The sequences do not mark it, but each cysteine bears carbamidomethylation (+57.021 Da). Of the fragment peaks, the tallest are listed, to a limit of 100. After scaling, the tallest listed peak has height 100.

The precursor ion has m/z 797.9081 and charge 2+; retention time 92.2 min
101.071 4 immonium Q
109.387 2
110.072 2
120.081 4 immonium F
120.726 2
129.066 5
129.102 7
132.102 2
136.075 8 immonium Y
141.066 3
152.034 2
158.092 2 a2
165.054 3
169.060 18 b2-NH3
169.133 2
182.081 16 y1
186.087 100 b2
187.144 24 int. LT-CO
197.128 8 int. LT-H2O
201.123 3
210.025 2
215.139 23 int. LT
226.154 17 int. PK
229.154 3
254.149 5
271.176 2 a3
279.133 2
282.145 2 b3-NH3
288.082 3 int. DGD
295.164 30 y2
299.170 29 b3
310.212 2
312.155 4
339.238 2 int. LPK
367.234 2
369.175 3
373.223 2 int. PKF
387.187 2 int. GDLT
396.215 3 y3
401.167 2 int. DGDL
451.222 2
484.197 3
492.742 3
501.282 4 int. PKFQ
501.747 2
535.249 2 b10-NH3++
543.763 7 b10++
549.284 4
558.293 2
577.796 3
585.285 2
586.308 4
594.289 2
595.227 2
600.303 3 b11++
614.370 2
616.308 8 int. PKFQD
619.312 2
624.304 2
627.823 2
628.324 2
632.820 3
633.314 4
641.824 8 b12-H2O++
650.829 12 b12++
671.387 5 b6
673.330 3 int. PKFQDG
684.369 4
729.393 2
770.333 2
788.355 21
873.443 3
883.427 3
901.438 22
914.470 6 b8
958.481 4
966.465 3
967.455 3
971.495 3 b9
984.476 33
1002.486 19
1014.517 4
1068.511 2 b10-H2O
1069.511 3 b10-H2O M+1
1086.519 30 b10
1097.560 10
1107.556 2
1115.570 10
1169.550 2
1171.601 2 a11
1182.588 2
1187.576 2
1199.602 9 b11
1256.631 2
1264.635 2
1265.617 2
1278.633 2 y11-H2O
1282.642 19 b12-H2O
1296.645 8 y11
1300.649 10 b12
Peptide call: GQLPKFQDGDLTLY - very high
Monoisotopic mass: 1593.8039 Da
Matched intensity: 64%
Backbone bonds with an ion: 9 of 13
Measured neutral mass: 1593.802 Da

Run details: Derived from Homo sapiens. Experimental condition: material: prefrontal cortex, sarkosyl-insoluble filament extract; clinical group: FTLD-TDP type C; extract: sarkosyl-insoluble, chymotrypsin digest; fraction: 4. Protease: chymotrypsin. The measurements used Q Exactive Plus as the mass spectrometer and HCD for fragmentation.